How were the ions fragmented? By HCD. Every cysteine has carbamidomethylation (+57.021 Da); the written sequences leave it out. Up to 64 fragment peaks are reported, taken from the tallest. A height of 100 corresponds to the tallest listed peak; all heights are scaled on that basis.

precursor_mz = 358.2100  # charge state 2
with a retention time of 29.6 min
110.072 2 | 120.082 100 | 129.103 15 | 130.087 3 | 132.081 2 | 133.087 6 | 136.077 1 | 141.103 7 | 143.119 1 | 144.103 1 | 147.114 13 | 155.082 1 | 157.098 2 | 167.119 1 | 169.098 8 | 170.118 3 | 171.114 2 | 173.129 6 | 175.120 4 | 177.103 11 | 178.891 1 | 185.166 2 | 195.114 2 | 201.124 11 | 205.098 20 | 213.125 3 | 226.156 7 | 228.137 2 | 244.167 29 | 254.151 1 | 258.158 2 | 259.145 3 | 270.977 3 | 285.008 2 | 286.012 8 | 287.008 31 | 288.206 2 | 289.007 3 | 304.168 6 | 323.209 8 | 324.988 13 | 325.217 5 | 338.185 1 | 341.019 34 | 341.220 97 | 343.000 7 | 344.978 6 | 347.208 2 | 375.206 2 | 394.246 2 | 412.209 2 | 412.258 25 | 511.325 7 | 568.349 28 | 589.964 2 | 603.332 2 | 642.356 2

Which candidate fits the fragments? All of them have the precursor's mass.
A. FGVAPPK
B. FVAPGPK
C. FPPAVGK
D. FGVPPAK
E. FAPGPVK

A, which is FGVAPPK. Matched ions (b and y): 9 for A, 3 for B, 2 for C, 6 for D and 2 for E.

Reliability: 90%
Peak assignments: 120.08 is imm(F) | 341.22 is y3 | 244.17 is y2 | 568.35 is y6 | 412.26 is y4 | 205.10 is b2 | 129.10 is y1-H2O | 147.11 is y1 | 177.10 is a2 | 323.21 is y3-H2O | 169.10 is int. AP | 226.16 is y2-H2O | 141.10 is int. AP-CO | 511.33 is y5 | 304.17 is b3 | 130.09 is y1-NH3 | 171.11 is int. VA | 375.21 is b4 | 394.25 is y4-H2O | 195.11 is int. PP | 228.14 is int. GVA | 157.10 is int. GV | 347.21 is a4 | 167.12 is int. PP-CO | 143.12 is int. VA-CO